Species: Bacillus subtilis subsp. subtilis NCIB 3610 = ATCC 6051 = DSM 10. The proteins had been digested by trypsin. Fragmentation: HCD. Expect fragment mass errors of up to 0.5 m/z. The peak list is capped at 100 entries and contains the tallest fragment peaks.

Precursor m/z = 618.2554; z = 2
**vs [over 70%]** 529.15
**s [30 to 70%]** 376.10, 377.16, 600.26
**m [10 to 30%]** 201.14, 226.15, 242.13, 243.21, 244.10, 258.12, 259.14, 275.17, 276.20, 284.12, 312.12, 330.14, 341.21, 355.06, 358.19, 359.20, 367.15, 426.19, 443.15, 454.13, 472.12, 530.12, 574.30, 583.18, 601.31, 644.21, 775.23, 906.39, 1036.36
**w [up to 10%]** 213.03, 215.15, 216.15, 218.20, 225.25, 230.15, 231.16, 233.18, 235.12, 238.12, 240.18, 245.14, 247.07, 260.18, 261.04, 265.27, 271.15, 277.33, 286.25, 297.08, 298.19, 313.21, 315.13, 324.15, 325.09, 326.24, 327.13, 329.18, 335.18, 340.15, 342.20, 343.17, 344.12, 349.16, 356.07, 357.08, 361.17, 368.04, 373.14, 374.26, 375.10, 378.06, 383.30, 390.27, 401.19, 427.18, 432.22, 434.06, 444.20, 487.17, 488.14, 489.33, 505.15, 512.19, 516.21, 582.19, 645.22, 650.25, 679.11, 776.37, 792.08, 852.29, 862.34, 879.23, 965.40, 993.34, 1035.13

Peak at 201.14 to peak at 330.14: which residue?
A residue mass of 129.04, that of glutamate (E), matches the observed gap of 129.00.

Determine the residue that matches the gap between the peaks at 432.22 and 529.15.
Observed 96.93, residue mass 97.05, matched to proline (P).

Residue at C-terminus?
Arginine, R.

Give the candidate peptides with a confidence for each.
EAEMMDPQER
P(correct): 99%

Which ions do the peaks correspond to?
201.14 is b2, 312.12 is b3-H2O, 330.14 is b3, 432.22 is y3, 443.15 is b4-H2O, 512.19 is y4-NH3, 529.15 is y4, 530.12 is y4 M+1, 574.30 is b5-H2O, 644.21 is y5, 645.22 is y5 M+1, 775.23 is y6, 776.37 is y6 M+1, 906.39 is y7

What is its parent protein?
Polyketide synthase PksM (pksM, P40872), residues 473 to 482.

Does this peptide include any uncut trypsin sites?
Zero missed sites.

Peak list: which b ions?
b2 and b3.